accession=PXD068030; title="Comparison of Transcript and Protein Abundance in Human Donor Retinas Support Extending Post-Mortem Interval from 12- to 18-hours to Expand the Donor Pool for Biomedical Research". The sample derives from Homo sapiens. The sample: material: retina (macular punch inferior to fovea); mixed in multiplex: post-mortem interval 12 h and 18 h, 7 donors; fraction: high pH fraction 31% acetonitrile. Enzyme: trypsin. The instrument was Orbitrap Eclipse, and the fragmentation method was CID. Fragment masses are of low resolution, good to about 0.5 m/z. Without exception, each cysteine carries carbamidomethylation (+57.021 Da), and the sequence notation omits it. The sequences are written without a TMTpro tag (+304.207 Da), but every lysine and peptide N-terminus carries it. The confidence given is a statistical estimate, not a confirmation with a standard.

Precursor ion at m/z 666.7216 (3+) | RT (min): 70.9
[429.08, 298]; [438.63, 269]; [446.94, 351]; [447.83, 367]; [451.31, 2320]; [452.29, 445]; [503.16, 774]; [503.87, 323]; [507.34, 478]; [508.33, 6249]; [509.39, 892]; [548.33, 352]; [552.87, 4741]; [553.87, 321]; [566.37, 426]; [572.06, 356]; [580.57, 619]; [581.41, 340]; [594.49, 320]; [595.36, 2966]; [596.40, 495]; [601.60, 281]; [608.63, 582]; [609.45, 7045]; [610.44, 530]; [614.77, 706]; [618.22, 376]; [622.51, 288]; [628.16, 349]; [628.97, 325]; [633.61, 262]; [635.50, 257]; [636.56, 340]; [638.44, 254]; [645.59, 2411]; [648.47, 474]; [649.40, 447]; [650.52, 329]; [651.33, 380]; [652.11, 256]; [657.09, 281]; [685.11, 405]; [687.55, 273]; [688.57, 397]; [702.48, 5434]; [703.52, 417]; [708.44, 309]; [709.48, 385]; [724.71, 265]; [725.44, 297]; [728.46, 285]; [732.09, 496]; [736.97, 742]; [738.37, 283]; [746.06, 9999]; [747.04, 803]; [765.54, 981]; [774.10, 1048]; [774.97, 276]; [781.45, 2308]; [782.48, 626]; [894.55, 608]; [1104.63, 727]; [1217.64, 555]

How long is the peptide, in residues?
The peptide is 13 residues long.

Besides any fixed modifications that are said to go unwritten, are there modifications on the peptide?
None.

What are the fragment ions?
m/z 451.31: y1
m/z 452.29: y1 isotope
m/z 507.34: a2
m/z 508.33: y2
m/z 509.39: y2 isotope
m/z 552.87: b8++
m/z 595.36: y3
m/z 596.40: y3 isotope
m/z 609.45: b9++
m/z 702.48: b10++
m/z 746.06: b11++
m/z 765.54: b12-H2O++
m/z 781.45: y4
m/z 782.48: y4 isotope
m/z 894.55: y5
m/z 1104.63: b8
m/z 1217.64: b9

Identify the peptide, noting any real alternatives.
1. TEATQGLVLWSGK (0.99)

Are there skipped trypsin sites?
Zero.

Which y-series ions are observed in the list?
y1, y2, y3, y4 and y5.

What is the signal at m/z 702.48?
That peak, m/z 702.48, is b10++: the first 10 residues (TEATQGLVLW), charge 2+.

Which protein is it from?
Agrin (AGRN, O00468), residues 1922 to 1934.